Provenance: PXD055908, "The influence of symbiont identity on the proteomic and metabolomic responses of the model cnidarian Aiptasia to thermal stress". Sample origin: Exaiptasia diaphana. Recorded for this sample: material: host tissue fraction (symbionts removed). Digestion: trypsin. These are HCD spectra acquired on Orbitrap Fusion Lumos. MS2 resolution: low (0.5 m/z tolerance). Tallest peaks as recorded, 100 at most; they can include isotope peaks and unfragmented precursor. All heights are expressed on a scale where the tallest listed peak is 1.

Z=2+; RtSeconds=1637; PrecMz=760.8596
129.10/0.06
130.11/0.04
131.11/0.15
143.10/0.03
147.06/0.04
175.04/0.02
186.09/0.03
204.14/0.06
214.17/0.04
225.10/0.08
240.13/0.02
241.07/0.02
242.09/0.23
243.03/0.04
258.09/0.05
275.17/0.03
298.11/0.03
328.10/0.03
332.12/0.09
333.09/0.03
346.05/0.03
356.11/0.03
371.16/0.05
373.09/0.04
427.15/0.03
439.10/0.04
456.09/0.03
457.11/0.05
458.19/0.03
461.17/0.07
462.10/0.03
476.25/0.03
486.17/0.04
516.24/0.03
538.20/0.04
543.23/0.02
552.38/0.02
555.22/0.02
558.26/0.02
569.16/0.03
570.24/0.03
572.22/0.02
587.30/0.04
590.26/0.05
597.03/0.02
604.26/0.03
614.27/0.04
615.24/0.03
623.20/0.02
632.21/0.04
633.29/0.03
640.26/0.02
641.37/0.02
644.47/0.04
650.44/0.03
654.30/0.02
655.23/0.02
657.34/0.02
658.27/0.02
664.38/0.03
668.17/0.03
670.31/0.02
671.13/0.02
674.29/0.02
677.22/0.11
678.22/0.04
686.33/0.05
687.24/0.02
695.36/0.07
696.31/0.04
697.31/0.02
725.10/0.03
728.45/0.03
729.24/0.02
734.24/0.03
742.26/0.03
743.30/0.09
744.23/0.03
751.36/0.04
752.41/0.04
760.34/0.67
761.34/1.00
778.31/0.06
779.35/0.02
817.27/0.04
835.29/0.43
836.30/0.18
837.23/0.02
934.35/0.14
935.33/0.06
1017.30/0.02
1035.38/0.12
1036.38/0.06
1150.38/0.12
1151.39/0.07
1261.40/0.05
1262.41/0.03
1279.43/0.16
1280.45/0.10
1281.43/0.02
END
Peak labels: 147.06 = y1; 204.14 = y2; 275.17 = y3; 332.12 = y4; 461.17 = y5; 590.26 = y6; 677.22 = y7; 778.31 = y8; 835.29 = y9; 934.35 = y10; 1035.38 = y11; 1150.38 = y12; 1279.43 = y13; 640.26 = y13(2+); 242.09 = b2; 371.16 = b3; 486.17 = b4; 587.30 = b5; 686.33 = b6; 743.30 = b7; 129.10 = y1-H2O; 186.09 = y2-H2O; 258.09 = y3-NH3; 572.22 = y6-H2O; 817.27 = y9-H2O; 695.36 = y14-H2O(2+); 225.10 = b2-NH3; 569.16 = b5-H2O; 668.17 = b6-H2O; 214.17 = a2; 658.27 = a6; 462.10 = y5+i; 678.22 = y7+i; 687.24 = b6+i; 744.23 = b7+i; 779.35 = y8+i; 836.30 = y9+i; 935.33 = y10+i; 1036.38 = y11+i; 1151.39 = y12+i; 1280.45 = y13+i
Likeliest peptide: LQEDTVGTSEEGAGK
Assignment confidence: almost certain
Close rivals: none found
Chemical formula: C61H101N17O28; Monoisotopic mass: 1519.7002 Da; Intensity explained: 47%; Backbone bonds with an ion: 13 of 14; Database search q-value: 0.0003; Neutral mass: 1519.705 Da